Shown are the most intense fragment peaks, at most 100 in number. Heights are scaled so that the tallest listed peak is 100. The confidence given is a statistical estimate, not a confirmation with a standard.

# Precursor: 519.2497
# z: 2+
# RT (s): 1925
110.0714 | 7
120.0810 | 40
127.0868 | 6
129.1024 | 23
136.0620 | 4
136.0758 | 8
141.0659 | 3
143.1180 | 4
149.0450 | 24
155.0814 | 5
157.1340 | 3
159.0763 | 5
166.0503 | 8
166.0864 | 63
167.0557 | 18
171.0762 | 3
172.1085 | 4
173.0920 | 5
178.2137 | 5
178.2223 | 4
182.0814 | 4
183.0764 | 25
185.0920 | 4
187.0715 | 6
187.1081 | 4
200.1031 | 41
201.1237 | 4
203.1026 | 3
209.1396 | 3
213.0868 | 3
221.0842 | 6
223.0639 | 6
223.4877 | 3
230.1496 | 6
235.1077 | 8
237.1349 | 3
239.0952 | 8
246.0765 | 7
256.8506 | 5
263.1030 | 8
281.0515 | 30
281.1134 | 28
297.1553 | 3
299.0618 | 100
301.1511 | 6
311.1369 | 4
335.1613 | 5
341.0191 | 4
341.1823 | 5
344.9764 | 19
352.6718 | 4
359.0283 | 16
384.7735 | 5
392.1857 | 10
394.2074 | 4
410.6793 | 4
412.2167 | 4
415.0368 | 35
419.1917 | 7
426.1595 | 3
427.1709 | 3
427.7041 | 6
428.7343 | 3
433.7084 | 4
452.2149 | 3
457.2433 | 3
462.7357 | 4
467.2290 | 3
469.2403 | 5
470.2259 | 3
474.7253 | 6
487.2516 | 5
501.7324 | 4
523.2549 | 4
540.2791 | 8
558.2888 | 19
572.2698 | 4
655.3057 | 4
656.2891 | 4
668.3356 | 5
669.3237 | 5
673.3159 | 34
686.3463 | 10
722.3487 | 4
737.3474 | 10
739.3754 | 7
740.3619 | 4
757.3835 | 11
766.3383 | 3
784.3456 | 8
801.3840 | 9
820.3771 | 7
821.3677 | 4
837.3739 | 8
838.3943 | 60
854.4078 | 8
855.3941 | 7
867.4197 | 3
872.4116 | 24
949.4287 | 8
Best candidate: AQTKEQADF (99%)
Molecular formula: C44H68N12O17
Theoretical neutral mass: 1036.4825 Da
Precursor error: +2.2 ppm
Matched intensity: 44%
Backbone bonds with an ion: 6 of 8
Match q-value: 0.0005
Observed mass: 1036.485 Da
Order not fixed by the main ion series: A1-Q2, K4-E5
Peak labels:
166.0864: y1
838.3943: y7
200.1031: b2
120.0810: immonium F
281.1134: y2
183.0764: b2-NH3
872.4116: b8
558.2888: b5
757.3835: b7
686.3463: b6
737.3474: y6
854.4078: b8-H2O
540.2791: b5-H2O
263.1030: y2-H2O
949.4287: y8-NH3
739.3754: b7-H2O
820.3771: y7-H2O
427.7041: b8-H2O++
474.7253: y8-H2O++
301.1511: b3
230.1496: TK internal
187.0715: AD internal
668.3356: b6-H2O
159.0763: AD-CO internal
335.1613: b6-NH3++
669.3237: b6-NH3
487.2516: QTKE internal
172.1085: a2
740.3619: b7-NH3
821.3677: y7-NH3
412.2167: b4-NH3
457.2433: KEQA internal

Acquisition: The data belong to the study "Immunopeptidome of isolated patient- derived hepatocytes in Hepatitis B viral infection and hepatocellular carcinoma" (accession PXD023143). The sample is from Homo sapiens. The sample: extract: HLA-I bound peptides (immunoprecipitation). Protease digestion: not performed. Instrument and fragmentation method: Orbitrap Fusion Lumos, HCD.